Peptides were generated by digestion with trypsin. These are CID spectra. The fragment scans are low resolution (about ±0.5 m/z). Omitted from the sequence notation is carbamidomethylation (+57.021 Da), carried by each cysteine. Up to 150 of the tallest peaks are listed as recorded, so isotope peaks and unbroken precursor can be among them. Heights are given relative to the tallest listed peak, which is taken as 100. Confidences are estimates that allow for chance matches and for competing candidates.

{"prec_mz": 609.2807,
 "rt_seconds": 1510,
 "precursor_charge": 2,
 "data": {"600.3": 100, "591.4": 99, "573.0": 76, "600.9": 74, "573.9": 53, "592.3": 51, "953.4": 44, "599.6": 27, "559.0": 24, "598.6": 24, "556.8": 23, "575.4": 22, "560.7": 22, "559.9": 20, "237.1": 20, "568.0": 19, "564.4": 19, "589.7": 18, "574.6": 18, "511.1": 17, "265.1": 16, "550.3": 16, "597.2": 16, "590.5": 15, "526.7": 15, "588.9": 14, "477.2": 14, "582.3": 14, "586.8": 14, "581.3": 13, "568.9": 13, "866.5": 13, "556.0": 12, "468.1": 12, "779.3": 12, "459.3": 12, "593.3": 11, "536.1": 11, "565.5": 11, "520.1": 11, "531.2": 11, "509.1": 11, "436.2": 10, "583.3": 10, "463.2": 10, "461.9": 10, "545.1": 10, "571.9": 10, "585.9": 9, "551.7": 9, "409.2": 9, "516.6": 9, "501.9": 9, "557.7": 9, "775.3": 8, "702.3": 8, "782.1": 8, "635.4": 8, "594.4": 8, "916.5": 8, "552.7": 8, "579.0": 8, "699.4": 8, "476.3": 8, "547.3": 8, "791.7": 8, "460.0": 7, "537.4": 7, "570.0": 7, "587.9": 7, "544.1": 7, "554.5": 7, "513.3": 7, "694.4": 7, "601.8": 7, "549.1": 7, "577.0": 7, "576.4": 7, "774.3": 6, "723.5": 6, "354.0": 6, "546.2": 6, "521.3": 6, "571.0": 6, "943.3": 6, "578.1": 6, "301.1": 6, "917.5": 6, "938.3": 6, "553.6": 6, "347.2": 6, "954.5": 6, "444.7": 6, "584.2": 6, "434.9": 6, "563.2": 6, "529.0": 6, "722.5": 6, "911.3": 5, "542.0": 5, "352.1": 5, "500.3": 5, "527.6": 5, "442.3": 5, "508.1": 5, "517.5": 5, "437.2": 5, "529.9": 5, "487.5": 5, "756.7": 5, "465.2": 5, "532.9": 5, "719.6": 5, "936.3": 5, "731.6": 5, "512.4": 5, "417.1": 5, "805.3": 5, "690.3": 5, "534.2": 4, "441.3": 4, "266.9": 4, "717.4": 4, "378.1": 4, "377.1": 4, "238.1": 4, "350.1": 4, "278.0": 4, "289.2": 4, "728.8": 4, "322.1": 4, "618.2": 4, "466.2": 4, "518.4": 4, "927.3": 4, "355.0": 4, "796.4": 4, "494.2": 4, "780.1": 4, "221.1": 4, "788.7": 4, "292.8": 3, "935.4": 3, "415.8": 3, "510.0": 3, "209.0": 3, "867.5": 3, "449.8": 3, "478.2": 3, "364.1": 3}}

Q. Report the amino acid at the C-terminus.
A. It is arginine (R).

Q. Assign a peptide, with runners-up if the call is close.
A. TYSSGSAQFNR, near certain

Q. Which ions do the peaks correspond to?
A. [(237.1, "a2"), (265.1, "b2"), (289.2, "y2"), (352.1, "b3"), (436.2, "y3"), (559.0, "y10²⁺"), (564.4, "y4"), (600.3, "prec-H2O²⁺"), (635.4, "y5"), (779.3, "y7"), (866.5, "y8"), (867.5, "y8 M+1"), (953.4, "y9"), (954.5, "y9 M+1")]

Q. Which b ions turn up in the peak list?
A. b2 and b3.

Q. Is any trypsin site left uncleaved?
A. It has none.